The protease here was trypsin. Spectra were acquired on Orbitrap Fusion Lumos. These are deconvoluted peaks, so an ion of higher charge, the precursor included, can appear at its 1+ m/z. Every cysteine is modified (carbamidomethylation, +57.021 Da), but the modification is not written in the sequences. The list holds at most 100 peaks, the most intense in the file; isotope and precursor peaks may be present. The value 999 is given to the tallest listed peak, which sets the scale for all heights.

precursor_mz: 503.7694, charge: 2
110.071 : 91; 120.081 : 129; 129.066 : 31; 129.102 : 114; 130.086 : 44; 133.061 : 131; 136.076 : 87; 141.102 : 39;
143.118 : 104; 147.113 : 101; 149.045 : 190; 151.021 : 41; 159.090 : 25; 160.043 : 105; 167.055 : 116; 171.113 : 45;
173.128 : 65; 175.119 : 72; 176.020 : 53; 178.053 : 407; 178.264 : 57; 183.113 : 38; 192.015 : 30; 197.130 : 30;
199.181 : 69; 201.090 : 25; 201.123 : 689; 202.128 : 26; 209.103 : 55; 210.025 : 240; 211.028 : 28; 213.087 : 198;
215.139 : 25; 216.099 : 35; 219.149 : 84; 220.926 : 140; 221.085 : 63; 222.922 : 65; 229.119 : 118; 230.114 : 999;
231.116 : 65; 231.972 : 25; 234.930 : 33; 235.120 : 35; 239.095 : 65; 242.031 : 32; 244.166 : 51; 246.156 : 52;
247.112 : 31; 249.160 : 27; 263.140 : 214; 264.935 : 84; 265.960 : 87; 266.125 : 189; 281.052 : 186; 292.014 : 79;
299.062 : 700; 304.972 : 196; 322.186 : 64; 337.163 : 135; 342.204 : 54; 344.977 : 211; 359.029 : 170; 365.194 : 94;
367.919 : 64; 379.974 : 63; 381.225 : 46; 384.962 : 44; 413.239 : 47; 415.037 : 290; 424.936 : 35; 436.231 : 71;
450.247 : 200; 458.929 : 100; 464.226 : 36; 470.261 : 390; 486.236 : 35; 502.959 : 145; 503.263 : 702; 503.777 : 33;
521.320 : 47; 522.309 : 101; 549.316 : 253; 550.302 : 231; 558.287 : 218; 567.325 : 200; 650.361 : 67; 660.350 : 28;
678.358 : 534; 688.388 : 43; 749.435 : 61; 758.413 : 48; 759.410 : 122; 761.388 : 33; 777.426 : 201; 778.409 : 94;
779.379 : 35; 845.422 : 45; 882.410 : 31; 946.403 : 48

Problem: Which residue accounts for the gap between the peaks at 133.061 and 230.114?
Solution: Gap: 97.053 | Match: proline (P) | Residue mass: 97.053

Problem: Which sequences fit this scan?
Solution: DILAHQVPN - almost certain

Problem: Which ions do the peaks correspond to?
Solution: Imm-H 110.071, y1 133.061, a2 201.123, a2+i 202.128, y2-NH3 213.087, b2 229.119, y2 230.114, y2+i 231.116, internal LAH 322.186, internal AHQ 337.163, b3 342.204, internal HQV 365.194, b4 413.239, internal AHQV 436.231, internal LAHQ 450.247, b5 550.302, a6 650.361, b6-H2O 660.350, b6 678.358, a7 749.435, b7-H2O 759.410, y7-NH3 761.388, b7 777.426

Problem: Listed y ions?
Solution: y1 and y2.

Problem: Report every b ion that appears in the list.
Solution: b2, b3, b4, b5, b6 and b7.

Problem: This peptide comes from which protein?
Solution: Ribosome biogenesis protein NOP53 (Nop53, Q8BK35), residues 133 to 141.